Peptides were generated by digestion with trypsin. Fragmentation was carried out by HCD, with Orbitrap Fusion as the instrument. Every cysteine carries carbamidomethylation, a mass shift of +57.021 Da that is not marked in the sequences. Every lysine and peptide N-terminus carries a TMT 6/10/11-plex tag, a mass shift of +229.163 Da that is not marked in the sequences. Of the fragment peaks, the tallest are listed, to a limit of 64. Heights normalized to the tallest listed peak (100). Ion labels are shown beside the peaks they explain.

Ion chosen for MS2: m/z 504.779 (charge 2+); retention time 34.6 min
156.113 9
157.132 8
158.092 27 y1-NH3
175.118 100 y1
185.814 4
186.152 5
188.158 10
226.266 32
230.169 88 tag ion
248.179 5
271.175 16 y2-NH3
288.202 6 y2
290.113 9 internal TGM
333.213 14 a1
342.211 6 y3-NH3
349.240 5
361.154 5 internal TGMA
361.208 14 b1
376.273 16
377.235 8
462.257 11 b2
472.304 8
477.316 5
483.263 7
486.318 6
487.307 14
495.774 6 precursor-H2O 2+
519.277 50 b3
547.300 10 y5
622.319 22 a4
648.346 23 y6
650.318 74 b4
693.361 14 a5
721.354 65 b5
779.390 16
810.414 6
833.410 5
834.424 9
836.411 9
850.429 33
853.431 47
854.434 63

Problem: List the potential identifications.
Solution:
1. MTGMALR [very high]

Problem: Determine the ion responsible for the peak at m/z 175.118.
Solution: m/z 175.118 is due to y1, that is, the last residue (R), charge 1+.

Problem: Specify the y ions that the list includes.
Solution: y1, y2, y5 and y6.